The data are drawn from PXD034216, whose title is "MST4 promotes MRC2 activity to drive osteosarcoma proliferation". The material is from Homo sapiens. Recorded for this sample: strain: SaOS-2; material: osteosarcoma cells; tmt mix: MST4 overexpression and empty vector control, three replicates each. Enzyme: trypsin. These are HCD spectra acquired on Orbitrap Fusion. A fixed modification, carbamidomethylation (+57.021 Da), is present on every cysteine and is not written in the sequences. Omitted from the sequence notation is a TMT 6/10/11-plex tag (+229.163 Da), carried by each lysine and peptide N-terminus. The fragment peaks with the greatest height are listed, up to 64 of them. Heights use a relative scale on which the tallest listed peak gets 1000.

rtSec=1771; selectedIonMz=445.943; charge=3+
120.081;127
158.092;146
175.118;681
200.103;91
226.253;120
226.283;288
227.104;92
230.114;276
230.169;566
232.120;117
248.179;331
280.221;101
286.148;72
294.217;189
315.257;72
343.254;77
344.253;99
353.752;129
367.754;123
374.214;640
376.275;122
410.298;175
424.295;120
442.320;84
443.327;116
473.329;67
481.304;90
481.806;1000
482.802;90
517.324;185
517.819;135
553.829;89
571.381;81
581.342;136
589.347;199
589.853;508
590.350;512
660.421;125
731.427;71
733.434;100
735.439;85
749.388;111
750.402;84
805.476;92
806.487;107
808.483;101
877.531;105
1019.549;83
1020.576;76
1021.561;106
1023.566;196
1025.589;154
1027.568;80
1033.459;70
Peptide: KFLDAQR (confidence 98%)
Mods: only the fixed ones
Elemental formula: C55[13C]8H104N14[15N]2O15
Matched intensity: 40%
Bond coverage: 6 of 6
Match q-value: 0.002
Measured neutral mass: 1334.807 Da
Order not shown by the fragments: none
Fragment ions:
y1: 175.118
y3: 374.214
y6: 749.388
b1²⁺: 294.217
b2²⁺: 367.754
b3²⁺: 424.295
b4²⁺: 481.806
b5²⁺: 517.324
y1-NH3: 158.092
y2-NH3: 286.148
imm F: 120.081
intact tag: 230.169